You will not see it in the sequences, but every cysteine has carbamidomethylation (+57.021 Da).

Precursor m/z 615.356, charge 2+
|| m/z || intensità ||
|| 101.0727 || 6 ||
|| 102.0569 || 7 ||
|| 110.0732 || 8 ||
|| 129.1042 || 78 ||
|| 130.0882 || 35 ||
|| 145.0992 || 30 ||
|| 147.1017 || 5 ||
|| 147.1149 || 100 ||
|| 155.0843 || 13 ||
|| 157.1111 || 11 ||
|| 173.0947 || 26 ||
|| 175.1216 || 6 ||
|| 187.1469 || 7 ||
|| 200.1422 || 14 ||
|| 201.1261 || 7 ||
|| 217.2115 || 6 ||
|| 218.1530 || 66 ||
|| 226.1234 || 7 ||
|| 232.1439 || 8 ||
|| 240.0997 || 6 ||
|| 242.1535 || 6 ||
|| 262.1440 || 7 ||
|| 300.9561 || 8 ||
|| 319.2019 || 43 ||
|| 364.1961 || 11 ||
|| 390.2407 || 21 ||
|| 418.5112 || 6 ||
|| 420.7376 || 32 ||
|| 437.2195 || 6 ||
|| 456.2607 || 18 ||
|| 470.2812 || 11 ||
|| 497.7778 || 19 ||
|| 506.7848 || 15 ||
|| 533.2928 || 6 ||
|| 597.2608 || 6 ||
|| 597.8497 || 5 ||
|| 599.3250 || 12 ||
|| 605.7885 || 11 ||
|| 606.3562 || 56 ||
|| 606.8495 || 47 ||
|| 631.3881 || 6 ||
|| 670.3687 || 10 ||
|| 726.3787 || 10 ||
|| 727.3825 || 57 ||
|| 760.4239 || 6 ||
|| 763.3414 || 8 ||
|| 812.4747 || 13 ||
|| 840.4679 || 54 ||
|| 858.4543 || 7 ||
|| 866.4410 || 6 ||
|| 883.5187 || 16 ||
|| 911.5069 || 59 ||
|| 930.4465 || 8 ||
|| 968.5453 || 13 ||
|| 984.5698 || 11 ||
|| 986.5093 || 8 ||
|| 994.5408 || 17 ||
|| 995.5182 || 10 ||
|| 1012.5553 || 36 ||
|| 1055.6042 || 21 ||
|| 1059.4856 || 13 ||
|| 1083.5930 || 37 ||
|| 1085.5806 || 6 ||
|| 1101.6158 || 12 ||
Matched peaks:
* 147.1149 = y1 +K
* 218.1530 = y2 +A
* 319.2019 = y3 +T
* 390.2407 = y4 +A
* 631.3881 = y7 +AGL
* 760.4239 = y8 +E
* 470.2812 = b4
* 599.3250 = b5 +E
* 727.3825 = b7 +AG
* 364.1961 = b7^2
* 840.4679 = b8 +L
* 420.7376 = b8^2
* 911.5069 = b9 +A
* 456.2607 = b9^2
* 1012.5553 = b10 +T
* 506.7848 = b10^2
* 1083.5930 = b11 +A
* 129.1042 = y1-H2O
* 130.0882 = y1-NH3
* 200.1422 = y2-H2O
* 201.1261 = y2-NH3
* 994.5408 = b10-H2O
* 497.7778 = b10-H2O^2
* 533.2928 = b11-H2O^2
* 812.4747 = a8
* 1055.6042 = a11
* 145.0992 = internal AT-CO
* 155.0843 = internal AT-H2O
* 173.0947 = internal AT
* 242.1535 = internal AGL
* 102.0569 = immonium E
Candidate sequences: {"RIAEEAGLATAK": 0.99}
Calculated mass: 1228.6776 Da; Matched intensity: 71%; Cleavages seen: 7 of 11; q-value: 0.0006; Protein's organism: Carnobacterium maltaromaticum; Neutral mass: 1228.697 Da; Residues the ladder does not order: R1-E4, A6-G7

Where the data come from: Sample details: material: bacterial cells; medium: meat simulation medium; time: exponential growth phase. Proteolysis: trypsin. Spectra were recorded on Q Exactive HF-X using HCD fragmentation.